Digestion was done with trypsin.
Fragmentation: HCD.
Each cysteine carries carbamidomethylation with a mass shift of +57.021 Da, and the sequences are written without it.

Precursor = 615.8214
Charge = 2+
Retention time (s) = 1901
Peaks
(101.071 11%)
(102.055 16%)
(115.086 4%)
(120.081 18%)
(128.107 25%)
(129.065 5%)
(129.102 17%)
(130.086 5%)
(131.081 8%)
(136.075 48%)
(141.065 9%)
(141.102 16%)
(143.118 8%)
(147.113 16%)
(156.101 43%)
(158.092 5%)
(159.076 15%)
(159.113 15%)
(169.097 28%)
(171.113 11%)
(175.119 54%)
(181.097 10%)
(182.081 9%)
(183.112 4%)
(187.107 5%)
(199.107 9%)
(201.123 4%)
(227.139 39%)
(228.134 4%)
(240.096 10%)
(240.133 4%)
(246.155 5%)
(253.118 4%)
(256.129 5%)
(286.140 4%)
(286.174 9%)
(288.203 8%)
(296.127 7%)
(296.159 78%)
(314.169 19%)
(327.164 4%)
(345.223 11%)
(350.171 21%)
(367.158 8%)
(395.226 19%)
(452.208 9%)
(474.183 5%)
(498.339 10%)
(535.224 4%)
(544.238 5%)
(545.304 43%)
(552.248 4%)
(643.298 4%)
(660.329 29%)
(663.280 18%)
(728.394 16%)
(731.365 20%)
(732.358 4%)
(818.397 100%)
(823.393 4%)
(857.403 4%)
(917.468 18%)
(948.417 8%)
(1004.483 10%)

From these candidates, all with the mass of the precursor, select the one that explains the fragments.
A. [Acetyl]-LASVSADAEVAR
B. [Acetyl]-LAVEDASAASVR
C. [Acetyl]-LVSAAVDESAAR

Final answer: A, [Acetyl]-LASVSADAEVAR. In terms of matched b and y ions, the counts are 11 for A, 4 for B and 4 for C.

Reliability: confident, 99%
Fragment annotation:
| m/z | ion |
|---|---|
| 175.12 | y1 |
| 246.16 | y2 |
| 345.22 | y3 |
| 545.30 | y5 |
| 660.33 | y6 |
| 731.37 | y7 |
| 818.40 | y8 |
| 917.47 | y9 |
| 156.10 | b1 |
| 227.14 | b2 |
| 314.17 | b3 |
| 158.09 | y1-17 |
| 643.30 | y6-17 |
| 296.16 | b3-18 |
| 395.23 | b4-18 |
| 128.11 | a1 |
| 286.17 | a3 |
| 131.08 | int AS-28 |
| 141.07 | int AS-18 |
| 143.12 | int VA-28 |
| 159.08 | int AS |
| 159.11 | int SV-28 |
| 169.10 | int SV-18 |
| 171.11 | int VA |
| 187.11 | int SV |
| 102.06 | imm E |